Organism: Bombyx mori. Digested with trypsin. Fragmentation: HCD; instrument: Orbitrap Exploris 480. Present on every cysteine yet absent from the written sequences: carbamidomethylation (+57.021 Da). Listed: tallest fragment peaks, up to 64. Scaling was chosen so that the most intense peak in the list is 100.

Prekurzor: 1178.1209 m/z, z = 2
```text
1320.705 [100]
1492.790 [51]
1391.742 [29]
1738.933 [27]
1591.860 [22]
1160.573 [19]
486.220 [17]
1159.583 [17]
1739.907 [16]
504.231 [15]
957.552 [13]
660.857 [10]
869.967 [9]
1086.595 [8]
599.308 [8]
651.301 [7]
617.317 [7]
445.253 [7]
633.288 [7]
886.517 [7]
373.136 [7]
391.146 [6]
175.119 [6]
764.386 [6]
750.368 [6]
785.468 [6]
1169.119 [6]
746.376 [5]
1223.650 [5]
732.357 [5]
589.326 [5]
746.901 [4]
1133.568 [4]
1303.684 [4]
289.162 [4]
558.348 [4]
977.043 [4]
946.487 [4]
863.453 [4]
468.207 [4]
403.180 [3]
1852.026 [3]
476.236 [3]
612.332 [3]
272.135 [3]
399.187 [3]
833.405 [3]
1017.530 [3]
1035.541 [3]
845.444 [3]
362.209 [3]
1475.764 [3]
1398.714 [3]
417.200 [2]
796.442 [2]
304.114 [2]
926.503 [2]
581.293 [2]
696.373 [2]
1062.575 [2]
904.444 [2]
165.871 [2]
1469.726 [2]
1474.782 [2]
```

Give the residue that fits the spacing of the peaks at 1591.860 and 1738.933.
A gap of 147.073 fits phenylalanine (F), residue mass 147.068.

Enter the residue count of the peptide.
It contains 23 residues.

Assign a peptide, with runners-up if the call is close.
{"ISSDTIFVTAPHEATGGIIGVNR": "99%"}

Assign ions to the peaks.
175.119 (y1), 289.162 (y2), 445.253 (y4), 785.468 (y8), 886.517 (y9), 957.552 (y10), 1086.595 (y11), 1223.650 (y12), 612.332 (y12^2), 1320.705 (y13), 660.857 (y13^2), 1391.742 (y14), 696.373 (y14^2), 1492.790 (y15), 746.901 (y15^2), 1591.860 (y16), 796.442 (y16^2), 1738.933 (y17), 869.967 (y17^2), 1852.026 (y18), 926.503 (y18^2), 977.043 (y19^2), 403.180 (b4), 504.231 (b5), 617.317 (b6), 764.386 (b7), 863.453 (b8), 1035.541 (b10), 1469.726 (b14), 272.135 (y2-NH3), 1303.684 (y13-NH3), 1474.782 (y15-H2O), 1475.764 (y15-NH3), 486.220 (b5-H2O), 599.308 (b6-H2O), 746.376 (b7-H2O), 845.444 (b8-H2O), 946.487 (b9-H2O), 1017.530 (b10-H2O), 476.236 (a5), 1169.119 (prec-H2O^2), 304.114 (int. SDT), 362.209 (int. TIF), 391.146 (int. SSDT), 417.200 (int. SDTI)

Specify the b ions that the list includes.
b4, b5, b6, b7, b8, b10 and b14.

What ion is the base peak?
m/z 1320.705 corresponds to y13, i.e. the last 13 residues (PHEATGGIIGVNR), charge 1+.

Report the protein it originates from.
Clathrin heavy chain (100233163, B7XFU6), residues 304 to 326.